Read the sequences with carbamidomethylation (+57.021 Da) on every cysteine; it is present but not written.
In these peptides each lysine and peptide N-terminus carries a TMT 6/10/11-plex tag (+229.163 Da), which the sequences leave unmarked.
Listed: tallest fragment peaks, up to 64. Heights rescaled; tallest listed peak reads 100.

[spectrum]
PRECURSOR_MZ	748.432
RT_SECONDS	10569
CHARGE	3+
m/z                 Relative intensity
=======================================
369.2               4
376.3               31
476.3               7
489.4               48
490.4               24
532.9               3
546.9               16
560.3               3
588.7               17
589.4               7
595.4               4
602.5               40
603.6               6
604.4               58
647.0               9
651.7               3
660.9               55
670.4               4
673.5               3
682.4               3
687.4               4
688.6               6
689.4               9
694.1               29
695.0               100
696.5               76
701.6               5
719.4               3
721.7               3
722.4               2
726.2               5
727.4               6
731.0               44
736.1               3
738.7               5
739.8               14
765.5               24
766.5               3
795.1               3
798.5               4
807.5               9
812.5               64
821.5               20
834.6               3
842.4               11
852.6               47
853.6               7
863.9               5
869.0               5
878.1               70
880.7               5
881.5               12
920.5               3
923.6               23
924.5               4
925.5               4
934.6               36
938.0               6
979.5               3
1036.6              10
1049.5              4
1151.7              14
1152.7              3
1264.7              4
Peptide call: QQALGDHLDLASYLLK
Confidence: very strong
Modified residues: only the fixed ones | Chemical formula: C96[13C]8H169N23[15N]2O29 | Bonds covered: 12 of 15 | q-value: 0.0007 | Taxon: Homo sapiens
Ions assigned: 696.5 (b11^2); 878.1 (b14^2); 812.5 (b13-18^2); 604.4 (b9^2); 660.9 (b10^2); 489.4 (y2); 852.6 (y5); 731.0 (b12-18^2); 602.5 (y3); 934.6 (b15^2); 376.3 (y1); 765.5 (y4); 923.6 (y6); 821.5 (b13^2); 546.9 (b8^2); 739.8 (b12^2); 1151.7 (y8); 842.4 (b6); 1036.6 (y7); 853.6 (y5 M+1); 727.4 (b5); 603.6 (y3 M+1); 701.6 (y10^2); 869.0 (b14-18^2); 925.5 (b15-18^2); 670.4 (b4); 924.5 (y6 M+1); 1264.7 (y9); 766.5 (y4 M+1); 979.5 (b7); 1152.7 (y8 M+1); 834.6 (y5-18)

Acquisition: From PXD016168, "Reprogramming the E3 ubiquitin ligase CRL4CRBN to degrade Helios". The biological material was derived from Homo sapiens. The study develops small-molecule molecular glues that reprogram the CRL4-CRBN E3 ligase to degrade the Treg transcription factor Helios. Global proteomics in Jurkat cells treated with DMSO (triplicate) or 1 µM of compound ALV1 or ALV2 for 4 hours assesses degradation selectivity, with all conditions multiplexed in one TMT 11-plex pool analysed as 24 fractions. The sample: run type: fraction series; strain: Jurkat; material: cells; health: T-cell acute lymphoblastic leukemia cell line; time: 4 hours; tmt channels: vehicle (DMSO) x3, ALV1 1 µM, ALV2 1 µM; fraction: 6. Digestion enzyme: trypsin. MS instrument: Orbitrap Fusion Lumos | fragmentation: CID. MS2 resolution: low (0.5 m/z tolerance).